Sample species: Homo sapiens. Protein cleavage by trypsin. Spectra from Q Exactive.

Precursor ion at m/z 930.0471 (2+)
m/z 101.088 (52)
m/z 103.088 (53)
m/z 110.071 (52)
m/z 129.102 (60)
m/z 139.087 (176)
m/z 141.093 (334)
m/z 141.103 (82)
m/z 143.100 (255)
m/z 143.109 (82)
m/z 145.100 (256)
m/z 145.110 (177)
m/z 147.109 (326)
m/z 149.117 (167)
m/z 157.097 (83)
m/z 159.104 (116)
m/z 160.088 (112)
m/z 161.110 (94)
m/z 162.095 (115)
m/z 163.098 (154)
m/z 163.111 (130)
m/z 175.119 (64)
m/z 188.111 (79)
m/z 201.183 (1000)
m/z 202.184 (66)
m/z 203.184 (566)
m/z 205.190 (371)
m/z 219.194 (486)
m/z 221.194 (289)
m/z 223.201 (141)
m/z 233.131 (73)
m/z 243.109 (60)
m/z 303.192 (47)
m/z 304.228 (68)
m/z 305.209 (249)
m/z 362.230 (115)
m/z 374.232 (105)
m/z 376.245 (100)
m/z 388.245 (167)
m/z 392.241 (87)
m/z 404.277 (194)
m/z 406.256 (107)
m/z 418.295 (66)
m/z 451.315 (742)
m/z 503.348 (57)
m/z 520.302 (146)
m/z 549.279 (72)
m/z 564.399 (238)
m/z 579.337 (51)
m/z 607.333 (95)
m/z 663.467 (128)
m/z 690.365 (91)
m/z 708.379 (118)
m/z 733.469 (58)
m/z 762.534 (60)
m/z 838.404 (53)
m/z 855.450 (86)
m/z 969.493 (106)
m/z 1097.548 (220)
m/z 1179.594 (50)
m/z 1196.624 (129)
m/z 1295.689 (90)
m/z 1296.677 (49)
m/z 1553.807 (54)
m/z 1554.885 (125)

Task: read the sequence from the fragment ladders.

The precursor ion at m/z 930.0471 carries charge 2+, so its neutral mass is 1858.080 Da.

y ions: C-terminus first, starting mass water plus a proton (19.018):
y1 451.315: +432.297 = K(+304.21)
y2 564.399: +113.084 = L/I
y3 663.467: +99.068 = V
y4 762.534: +99.067 = V
Spacing between the final y ion and MH+: 1096.55 = a stretch of undetermined residues

b ladder (N-terminus first), start = proton (1.007):
b1 406.256: +405.249 = T with the terminal +304.21
b2 520.302: +114.046 = N
b3 607.333: +87.031 = S
b4 708.379: +101.046 = T
b5 855.450: +147.071 = F
b6 969.493: +114.043 = N
b7 1097.548: +128.055 = Q
b8 1196.624: +99.076 = V
b9 1295.689: +99.065 = V
Subtract the last b ion from the whole peptide (MH+, less water): 545.39 = a gap, perhaps K(+304.21) + L/I

The matched peptide reads (itraq8)-TNSTFNQVVLK(itraq8) and has a calculated mass of 1858.077 Da. The ladders do not distinguish L from I.

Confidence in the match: very high
Fragment matches:
305.209 → whole tag
406.256 → b1
451.315 → y1
520.302 → b2
564.399 → y2
579.337 → a3
607.333 → b3
663.467 → y3
690.365 → b4-18
708.379 → b4
762.534 → y4
855.450 → b5
969.493 → b6
1097.548 → b7
1179.594 → b8-17
1196.624 → b8
1295.689 → b9